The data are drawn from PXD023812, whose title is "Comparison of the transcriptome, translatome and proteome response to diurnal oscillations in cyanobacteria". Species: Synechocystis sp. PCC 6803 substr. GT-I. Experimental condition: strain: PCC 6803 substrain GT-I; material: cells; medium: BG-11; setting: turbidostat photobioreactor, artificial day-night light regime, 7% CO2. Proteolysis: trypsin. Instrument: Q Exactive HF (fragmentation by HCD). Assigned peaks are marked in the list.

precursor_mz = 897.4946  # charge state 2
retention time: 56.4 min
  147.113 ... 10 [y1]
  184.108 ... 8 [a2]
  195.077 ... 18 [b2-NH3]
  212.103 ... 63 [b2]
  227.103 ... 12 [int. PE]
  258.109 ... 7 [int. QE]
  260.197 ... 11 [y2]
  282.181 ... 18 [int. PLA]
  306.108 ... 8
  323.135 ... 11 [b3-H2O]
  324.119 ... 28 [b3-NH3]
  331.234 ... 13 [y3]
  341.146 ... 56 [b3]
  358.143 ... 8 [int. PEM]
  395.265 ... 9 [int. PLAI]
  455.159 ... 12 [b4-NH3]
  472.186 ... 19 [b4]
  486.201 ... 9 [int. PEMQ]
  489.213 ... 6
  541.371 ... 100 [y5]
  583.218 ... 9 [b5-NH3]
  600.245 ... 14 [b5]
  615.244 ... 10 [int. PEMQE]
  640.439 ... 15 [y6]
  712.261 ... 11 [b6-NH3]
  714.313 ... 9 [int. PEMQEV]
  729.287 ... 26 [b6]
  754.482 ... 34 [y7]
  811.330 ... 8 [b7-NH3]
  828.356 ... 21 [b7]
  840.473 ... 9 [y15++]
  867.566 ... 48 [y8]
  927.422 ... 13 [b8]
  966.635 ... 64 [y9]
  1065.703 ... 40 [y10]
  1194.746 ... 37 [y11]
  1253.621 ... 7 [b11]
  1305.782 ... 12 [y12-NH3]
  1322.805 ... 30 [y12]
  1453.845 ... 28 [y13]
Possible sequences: {"NPEMQEVVINVPLAIK": "secure, 99%"}
Formula: C80H136N20O24S
Precursor error: -0.6 ppm
Intensity explained: 98%
Protein: Photosystem I reaction center subunit III (psaF, P29256)
Order not shown by the fragments: P12-L13